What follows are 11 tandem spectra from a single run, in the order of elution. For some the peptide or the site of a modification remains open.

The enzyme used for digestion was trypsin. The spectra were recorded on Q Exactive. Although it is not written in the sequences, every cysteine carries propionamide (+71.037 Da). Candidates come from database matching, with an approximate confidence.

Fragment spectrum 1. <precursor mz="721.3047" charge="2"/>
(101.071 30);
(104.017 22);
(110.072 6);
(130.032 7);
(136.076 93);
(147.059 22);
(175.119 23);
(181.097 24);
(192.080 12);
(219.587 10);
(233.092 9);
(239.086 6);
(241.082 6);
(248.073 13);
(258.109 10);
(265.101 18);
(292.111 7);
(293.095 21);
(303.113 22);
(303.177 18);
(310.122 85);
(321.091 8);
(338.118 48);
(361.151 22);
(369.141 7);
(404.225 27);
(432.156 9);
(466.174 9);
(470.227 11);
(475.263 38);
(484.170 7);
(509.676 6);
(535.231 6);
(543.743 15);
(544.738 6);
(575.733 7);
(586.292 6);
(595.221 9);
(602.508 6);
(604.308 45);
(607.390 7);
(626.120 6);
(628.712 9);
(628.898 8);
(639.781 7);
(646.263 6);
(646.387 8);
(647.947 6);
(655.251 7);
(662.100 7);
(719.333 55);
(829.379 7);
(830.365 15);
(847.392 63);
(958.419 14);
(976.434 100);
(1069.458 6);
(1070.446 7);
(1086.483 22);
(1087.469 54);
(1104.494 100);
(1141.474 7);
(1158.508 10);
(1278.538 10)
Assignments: y8 = 976.434 | y9 = 1104.494 | imm. Y = 136.076 | a2 = 310.122 | y7 = 847.392 | y6 = 719.333 | y9-NH3 = 1087.469 | b2 = 338.118 | y5 = 604.308 | y4 = 475.263 | imm. Q = 101.071 | y3 = 404.225 | y1 = 175.119 | y9-H2O = 1086.483 | internal CQ = 303.113 | y2 = 303.177 | y9-H2O^2+ = 543.743 | y7-NH3 = 830.365 | y8-H2O = 958.419 | internal QE = 258.109 | y10 = 1278.538 | internal CQE = 432.156 | b3 = 466.174 | b4 = 595.221 | y7-H2O = 829.379 | y5-H2O = 586.292
Match: YCQEQDEATQR
Conf.: 0.99
Alternative assignments: nothing close
Elemental formula: C57H88N18O24S

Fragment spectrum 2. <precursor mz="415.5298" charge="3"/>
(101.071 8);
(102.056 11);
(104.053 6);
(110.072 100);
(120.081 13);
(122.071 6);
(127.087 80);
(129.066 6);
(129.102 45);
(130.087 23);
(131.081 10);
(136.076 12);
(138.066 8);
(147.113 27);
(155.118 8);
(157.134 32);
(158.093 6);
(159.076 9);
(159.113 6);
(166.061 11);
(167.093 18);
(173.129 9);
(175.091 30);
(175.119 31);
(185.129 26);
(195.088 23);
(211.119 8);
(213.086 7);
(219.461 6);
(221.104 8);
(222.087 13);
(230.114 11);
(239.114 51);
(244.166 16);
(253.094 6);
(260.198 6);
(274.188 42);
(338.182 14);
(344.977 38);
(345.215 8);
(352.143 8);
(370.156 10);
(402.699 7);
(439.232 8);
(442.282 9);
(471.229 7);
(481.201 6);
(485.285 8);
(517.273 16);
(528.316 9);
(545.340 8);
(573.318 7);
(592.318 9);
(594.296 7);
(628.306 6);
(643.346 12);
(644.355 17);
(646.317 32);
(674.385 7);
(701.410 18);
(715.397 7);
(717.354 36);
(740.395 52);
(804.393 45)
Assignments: imm. H = 110.072 | y7-CH4SO = 740.395 | y7 = 804.393 | y1-H2O = 129.102 | a2 = 175.091 | y1 = 147.113 | y1-NH3 = 130.087 | y6-CH4SO = 643.346 | internal MTH = 370.156 | y5 = 592.318 | y5-CH4SO = 528.316 | imm. Q = 101.071 | internal MTH-H2O = 352.143 | y8-CH4SO^2+ = 439.232 | y7^2+ = 402.699 | y8^2+ = 471.229 | imm. M = 104.053 | y2 = 260.198
Match: AMTHPDGM(ox)QIK
Conf.: 0.70
Alternative assignments: nothing close

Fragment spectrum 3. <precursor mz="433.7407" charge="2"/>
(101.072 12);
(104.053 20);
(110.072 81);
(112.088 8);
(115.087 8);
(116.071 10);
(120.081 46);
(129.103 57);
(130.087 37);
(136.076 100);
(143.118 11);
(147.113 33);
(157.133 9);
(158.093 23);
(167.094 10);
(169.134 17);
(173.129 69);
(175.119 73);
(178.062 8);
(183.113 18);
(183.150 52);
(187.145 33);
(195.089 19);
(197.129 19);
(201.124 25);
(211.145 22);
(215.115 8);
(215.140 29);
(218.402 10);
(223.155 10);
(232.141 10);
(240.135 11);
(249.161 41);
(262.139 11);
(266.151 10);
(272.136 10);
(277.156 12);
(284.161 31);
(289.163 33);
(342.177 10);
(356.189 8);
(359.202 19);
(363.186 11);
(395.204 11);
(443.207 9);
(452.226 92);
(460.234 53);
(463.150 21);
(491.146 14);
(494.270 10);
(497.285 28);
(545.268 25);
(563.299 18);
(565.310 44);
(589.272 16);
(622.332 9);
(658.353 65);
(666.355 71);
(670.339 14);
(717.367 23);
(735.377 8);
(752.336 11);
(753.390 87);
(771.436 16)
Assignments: imm. Y = 136.076 | y4 = 452.226 | y7 = 753.390 | y1 = 175.119 | y6 = 666.355 | a2 = 173.129 | y5 = 565.310 | internal LY-CO = 249.161 | y3 = 289.163 | internal TL-CO = 187.145 | b3-H2O = 284.161 | internal TL = 215.140 | b2 = 201.124 | y1-NH3 = 158.093 | internal TL-H2O = 197.129 | b2-H2O = 183.113 | internal LY = 277.156 | y3-NH3 = 272.136 | y2 = 232.141 | y7-H2O = 735.377 | imm. R-NH3 = 112.088 | y2-NH3 = 215.115
Match: ISTLYGGR
Conf.: 0.99
Alternative assignments: nothing close
Elemental formula: C38H63N11O12

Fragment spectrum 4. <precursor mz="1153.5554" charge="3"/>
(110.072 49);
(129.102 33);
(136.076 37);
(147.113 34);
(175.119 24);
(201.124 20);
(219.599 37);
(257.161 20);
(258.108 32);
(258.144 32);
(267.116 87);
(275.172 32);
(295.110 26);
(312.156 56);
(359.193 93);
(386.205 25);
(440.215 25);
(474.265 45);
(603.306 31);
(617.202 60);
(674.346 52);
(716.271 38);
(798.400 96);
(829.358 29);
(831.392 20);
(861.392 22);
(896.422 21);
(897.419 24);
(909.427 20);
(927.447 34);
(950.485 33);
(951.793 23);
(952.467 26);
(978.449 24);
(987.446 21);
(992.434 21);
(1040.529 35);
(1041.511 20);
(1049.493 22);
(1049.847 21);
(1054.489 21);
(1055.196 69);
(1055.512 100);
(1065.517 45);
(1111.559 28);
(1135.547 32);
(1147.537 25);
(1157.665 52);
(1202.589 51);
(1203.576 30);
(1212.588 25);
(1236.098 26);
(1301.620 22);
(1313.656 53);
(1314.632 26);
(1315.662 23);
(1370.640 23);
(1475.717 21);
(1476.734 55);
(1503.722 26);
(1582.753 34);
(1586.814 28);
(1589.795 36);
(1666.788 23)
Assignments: internal TVAS = 359.193 | a2 = 267.116 | internal PVD = 312.156 | y6 = 674.346 | y10 = 1202.589 | imm. H = 110.072 | y4 = 474.265 | y9 = 1065.517 | imm. Y = 136.076 | y1 = 147.113 | y8 = 950.485 | y1-H2O = 129.102 | y2-NH3 = 258.144 | y2 = 275.172 | y5 = 603.306 | y22^2+ = 1236.098 | b2 = 295.110 | y13 = 1503.722 | p-NH3^3+ = 1147.537 | y3-NH3 = 386.205 | y14 = 1666.788 | y11 = 1315.662 | y23^2+ = 1301.620 | y26-NH3^2+ = 1475.717 | b16^2+ = 896.422 | b8 = 987.446 | y2-H2O = 257.161
Match: MYPVDLHMHTVASTHAYSTLHDYIAEAQQK with an M+1 precursor
Conf.: 0.90
Alternative assignments: nothing close
Elemental formula: C153H229N41O47S2

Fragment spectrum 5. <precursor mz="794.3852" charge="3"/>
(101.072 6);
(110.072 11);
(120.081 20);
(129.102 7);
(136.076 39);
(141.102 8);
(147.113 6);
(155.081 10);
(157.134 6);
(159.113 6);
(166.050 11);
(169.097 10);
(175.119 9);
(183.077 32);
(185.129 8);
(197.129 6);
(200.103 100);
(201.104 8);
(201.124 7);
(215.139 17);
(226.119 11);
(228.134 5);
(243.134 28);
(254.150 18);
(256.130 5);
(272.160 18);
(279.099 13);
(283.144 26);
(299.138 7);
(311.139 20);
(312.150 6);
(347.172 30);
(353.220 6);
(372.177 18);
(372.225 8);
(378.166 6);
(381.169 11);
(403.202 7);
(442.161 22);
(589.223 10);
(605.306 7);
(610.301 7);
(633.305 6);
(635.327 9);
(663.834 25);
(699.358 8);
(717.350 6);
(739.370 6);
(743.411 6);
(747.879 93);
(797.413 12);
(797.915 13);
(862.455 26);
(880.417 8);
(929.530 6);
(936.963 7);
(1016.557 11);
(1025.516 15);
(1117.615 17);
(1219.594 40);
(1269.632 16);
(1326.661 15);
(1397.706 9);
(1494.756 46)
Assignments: b2 = 200.103 | y14^2+ = 747.879 | y14 = 1494.756 | imm. Y = 136.076 | b2-NH3 = 183.077 | b3 = 347.172 | y8 = 862.455 | internal FY-CO = 283.144 | y12^2+ = 663.834 | internal YYD = 442.161 | internal FY = 311.139 | imm. F = 120.081 | y11 = 1269.632 | y12 = 1326.661 | y9 = 1025.516 | y15^2+ 13C = 797.915 | internal YD = 279.099 | y15^2+ = 797.413 | internal PAG = 226.119 | internal PA = 169.097 | internal GP = 155.081 | y11^2+ = 635.327 | y13 = 1397.706 | internal PA-CO = 141.102 | y4 = 372.225 | y13^2+ = 699.358 | b2 13C = 201.104 | y2-NH3 = 201.124 | y1-H2O = 129.102 | imm. Q = 101.072 | internal PAGPFY = 633.305 | y1 = 147.113 | y14-NH3^2+ = 739.370 | internal YDV = 378.166 | internal VP = 197.129
Match: AQFYYDVPAGPFYGYNRPGAK
Conf.: 0.99
Alternative assignments: nothing close
Elemental formula: C114H153N27O30

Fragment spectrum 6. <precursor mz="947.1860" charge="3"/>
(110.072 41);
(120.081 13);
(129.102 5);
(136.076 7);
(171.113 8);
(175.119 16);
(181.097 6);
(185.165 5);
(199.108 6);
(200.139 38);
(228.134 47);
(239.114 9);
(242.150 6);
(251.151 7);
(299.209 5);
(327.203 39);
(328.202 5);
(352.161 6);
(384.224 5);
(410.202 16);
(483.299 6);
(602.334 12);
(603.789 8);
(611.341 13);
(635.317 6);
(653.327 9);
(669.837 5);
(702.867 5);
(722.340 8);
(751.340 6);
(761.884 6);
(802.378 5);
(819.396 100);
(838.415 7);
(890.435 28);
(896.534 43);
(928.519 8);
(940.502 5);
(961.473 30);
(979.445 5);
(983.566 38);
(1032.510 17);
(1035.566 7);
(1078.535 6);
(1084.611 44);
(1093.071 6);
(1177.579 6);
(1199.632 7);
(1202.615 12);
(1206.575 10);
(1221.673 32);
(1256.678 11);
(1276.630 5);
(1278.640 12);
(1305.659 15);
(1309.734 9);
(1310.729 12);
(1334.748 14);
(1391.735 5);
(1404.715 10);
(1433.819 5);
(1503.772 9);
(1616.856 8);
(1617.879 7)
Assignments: b2 = 228.134 | y11 = 1084.611 | y9 = 896.534 | imm. H = 110.072 | b3 = 327.203 | a2 = 200.139 | y10 = 983.566 | y12 = 1221.673 | y1 = 175.119 | y13 = 1334.748 | y12^2+ = 611.341 | y12-H2O^2+ = 602.334 | b13 = 1404.715 | b11 = 1206.575 | b12^2+ = 653.327 | b14 = 1503.772 | internal HT = 239.114 | b11^2+ = 603.789 | b15 = 1616.856 | internal AV = 171.113 | internal IH = 251.151 | y23^2+ = 1199.632 | internal VDH = 352.161 | internal QL = 242.150 | internal AAQL = 384.224 | a3 = 299.209 | b13^2+ = 702.867 | y14 = 1433.819 | p-H2O^3+ = 940.502
Match: NLVLDVDHNDAVVVIHTSPGAAQLIAR with an M+2 precursor
Conf.: 0.90
Alternative assignments: nothing close
Elemental formula: C124H205N37O39

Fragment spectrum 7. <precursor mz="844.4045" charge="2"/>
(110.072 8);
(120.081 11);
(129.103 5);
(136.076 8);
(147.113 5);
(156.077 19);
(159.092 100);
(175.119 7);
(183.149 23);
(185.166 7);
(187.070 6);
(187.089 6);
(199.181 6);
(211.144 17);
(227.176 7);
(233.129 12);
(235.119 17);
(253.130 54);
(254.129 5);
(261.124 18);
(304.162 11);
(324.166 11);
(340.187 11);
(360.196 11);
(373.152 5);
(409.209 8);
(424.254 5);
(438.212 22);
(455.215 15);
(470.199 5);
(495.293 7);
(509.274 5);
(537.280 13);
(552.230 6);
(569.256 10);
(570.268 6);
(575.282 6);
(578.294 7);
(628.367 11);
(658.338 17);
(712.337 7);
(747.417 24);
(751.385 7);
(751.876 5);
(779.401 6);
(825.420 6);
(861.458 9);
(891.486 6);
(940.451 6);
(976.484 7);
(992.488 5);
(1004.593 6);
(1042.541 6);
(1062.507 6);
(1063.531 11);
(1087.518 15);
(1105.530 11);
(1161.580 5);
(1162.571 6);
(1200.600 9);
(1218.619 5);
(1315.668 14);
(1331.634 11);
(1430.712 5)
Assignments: imm. W = 159.092 | y2 = 253.130 | y7 = 747.417 | internal PL-CO = 183.149 | y4 = 438.212 | y1 = 156.077 | internal PL = 211.144 | y2-H2O = 235.119 | y12^2+ = 658.338 | internal PLED = 455.215 | y10-H2O = 1087.518 | y12 = 1315.668 | y5 = 537.280 | y3 = 324.166 | y10 = 1105.530 | internal PLE = 340.187 | internal PLEDN = 569.256 | y8 = 861.458 | y11-H2O = 1200.600 | imm. H = 110.072 | internal PLVNA = 495.293 | y9 = 976.484 | b6 = 712.337 | y13^2+ = 751.385 | b2 = 187.070 | b4 = 470.199 | internal NPLV = 424.254 | y11 = 1218.619 | b3 = 373.152
Match: GEWPLEDNPLVNAPH
Conf.: 0.99
Alternative assignments: nothing close
Elemental formula: C76H110N20O24

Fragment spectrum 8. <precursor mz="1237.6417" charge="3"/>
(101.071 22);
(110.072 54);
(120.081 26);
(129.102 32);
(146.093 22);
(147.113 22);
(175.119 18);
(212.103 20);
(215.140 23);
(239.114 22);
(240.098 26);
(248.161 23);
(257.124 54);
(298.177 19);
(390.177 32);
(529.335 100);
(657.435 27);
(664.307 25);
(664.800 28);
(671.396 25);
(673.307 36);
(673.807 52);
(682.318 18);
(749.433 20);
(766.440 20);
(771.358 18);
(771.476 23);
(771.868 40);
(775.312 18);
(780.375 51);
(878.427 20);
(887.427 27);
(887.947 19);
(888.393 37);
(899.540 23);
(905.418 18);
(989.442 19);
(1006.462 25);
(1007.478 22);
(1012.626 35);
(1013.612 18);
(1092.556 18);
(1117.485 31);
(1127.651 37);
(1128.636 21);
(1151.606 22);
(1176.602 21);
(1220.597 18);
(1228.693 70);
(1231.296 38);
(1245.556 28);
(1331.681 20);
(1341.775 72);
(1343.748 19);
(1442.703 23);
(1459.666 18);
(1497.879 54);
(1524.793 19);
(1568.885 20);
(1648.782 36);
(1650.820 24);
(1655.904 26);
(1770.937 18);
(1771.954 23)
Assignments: y5 = 529.335 | y12 = 1341.775 | y11 = 1228.693 | b2 = 257.124 | imm. H = 110.072 | y14 = 1497.879 | b12-NH3^2+ = 673.807 | b14-H2O^2+ = 780.375 | p-NH3^3+ = 1231.296 | b8-NH3 = 888.393 | y10 = 1127.651 | b12-H2O^2+ = 673.307 | y9 = 1012.626 | y1-H2O = 129.102 | b10-NH3 = 1117.485 | b11-NH3 = 1245.556 | y6 = 657.435 | b16-H2O^2+ = 887.427 | imm. F = 120.081 | y16 = 1655.904 | b2-NH3 = 240.098 | y12^2+ = 671.396 | b9 = 1006.462 | y17 13C = 1771.954 | internal IT = 215.140 | y8 = 899.540 | y7 = 771.476 | y2 = 248.161 | a1 = 101.071 | y1 = 147.113 | b2-H2O = 239.114 | y32^3+ = 1151.606 | y15 = 1568.885 | y14^2+ = 749.433 | b16-NH3^2+ = 887.947 | b9-NH3 = 989.442 | y17 = 1770.937 | b13-NH3 = 1459.666 | b12^2+ = 682.318 | b7-NH3 = 775.312 | b8 = 905.418
Match: QQPGHEDITQQTLTLTFN(deam)SAGVLTDIQNKPALTK with an M+2 precursor
Conf.: 0.75
Alternative assignments: QQPGHEDITQQTLTLTFNSAGVLTDIQNKPALTK with an M+3 precursor (confidence 0.10)

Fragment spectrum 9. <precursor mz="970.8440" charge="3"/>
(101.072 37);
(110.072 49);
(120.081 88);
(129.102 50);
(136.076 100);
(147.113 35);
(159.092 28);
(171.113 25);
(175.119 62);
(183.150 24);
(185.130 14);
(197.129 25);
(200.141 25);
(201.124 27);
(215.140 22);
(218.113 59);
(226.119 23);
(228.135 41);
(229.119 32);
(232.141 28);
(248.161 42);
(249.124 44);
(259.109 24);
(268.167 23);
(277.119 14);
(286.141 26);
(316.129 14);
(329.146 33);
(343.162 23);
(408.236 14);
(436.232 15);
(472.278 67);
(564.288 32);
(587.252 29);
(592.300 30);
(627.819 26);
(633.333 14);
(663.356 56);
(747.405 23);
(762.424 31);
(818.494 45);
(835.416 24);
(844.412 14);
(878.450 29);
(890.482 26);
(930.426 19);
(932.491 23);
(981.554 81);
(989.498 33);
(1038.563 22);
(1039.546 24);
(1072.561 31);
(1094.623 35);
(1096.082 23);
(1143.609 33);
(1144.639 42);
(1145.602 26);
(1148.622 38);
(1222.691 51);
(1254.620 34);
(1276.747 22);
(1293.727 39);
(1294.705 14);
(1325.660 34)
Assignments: imm. Y = 136.076 | imm. F = 120.081 | y9 = 981.554 | y1 = 175.119 | y12 = 1222.691 | y8 = 818.494 | internal GGL = 228.135 | y13 = 1293.727 | imm. Q = 101.072 | y10 = 1094.623 | b13 = 1325.660 | b12 = 1254.620 | internal DAAA = 329.146 | b11^2+ = 592.300 | y2 = 232.141 | b12^2+ = 627.819 | b16-H2O^2+ = 835.416 | y22-H2O^2+ = 1096.082 | b16^2+ = 844.412
Match: VCGLTRPQDAAAAYQAGAIYGGLIFVGR with an M+1 precursor
Conf.: 0.90
Alternative assignments: nothing close
Elemental formula: C130H205N37O37S

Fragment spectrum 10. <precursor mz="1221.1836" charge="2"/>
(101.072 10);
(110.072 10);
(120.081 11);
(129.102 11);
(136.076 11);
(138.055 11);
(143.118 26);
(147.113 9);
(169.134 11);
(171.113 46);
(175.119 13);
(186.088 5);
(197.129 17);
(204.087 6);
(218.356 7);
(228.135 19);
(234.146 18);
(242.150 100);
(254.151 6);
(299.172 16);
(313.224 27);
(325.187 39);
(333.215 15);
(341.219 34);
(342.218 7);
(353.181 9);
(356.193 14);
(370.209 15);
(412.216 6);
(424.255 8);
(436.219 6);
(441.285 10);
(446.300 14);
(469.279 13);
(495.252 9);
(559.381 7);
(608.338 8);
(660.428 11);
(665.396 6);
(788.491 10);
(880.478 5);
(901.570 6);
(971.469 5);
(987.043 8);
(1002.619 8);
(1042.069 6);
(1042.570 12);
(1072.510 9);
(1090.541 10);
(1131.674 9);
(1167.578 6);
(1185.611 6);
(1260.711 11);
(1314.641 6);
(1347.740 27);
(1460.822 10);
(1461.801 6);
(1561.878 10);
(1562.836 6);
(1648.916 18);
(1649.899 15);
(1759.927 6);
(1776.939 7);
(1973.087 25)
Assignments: b3 = 242.150 | b2 = 171.113 | internal VQP = 325.187 | b4 = 341.219 | y12 = 1347.740 | a4 = 313.224 | a2 = 143.118 | y18 = 1973.087 | internal VQ = 228.135 | y2 = 234.146 | y15 = 1648.916 | internal PV = 197.129 | internal AVQ = 299.172 | y3 = 333.215 | y4 = 446.300 | b5 = 469.279 | y19-NH3^2+ = 1042.570 | internal PV-CO = 169.134 | y1-H2O = 129.102 | y11 = 1260.711 | y6 = 660.428 | y13 = 1460.822 | y7 = 788.491 | y14 = 1561.878 | imm. Q = 101.072 | a5 = 441.285 | y1 = 147.113 | y10 = 1131.674 | internal VQPV = 424.255 | y9 = 1002.619 | y18^2+ = 987.043 | y5 = 559.381 | y16 = 1776.939 | y8 = 901.570 | internal PVQS = 412.216 | y19-H2O^2+ = 1042.069 | y16-NH3 = 1759.927 | b7 = 665.396 | b9 = 880.478
Match: GIAVQPVQSTISEETLQTLLVSK
Conf.: 0.75
Alternative assignments: nothing close

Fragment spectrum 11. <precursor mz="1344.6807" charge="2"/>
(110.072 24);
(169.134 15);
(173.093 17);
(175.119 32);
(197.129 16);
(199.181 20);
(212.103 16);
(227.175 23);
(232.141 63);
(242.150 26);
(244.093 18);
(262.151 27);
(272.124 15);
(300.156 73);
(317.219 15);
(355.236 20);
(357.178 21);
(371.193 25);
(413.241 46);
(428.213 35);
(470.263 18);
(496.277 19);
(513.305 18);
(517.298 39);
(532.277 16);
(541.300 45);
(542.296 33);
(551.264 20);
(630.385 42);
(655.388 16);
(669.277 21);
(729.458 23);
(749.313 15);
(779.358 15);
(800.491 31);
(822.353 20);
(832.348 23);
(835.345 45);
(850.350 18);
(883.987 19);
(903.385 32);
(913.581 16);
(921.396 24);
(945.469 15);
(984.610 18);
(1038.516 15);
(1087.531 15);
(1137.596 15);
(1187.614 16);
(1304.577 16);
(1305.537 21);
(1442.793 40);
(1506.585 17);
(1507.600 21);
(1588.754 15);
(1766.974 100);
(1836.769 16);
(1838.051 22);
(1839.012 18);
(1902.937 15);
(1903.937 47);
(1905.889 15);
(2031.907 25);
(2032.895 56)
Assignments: b3 = 300.156 | y18 13C = 1903.937 | b4 = 413.241 | y1 = 175.119 | y4 = 532.277 | y10 = 1087.531 | y8 = 945.469 | y18 = 1902.937
Match: LDALLEQPAFANTDVAAALNDELDR with an M+3 precursor
Conf.: 0.35
Alternative assignments: LDALLEQPAFAN(deam)TDVAAALNDELDR with an M+2 precursor (confidence 0.35)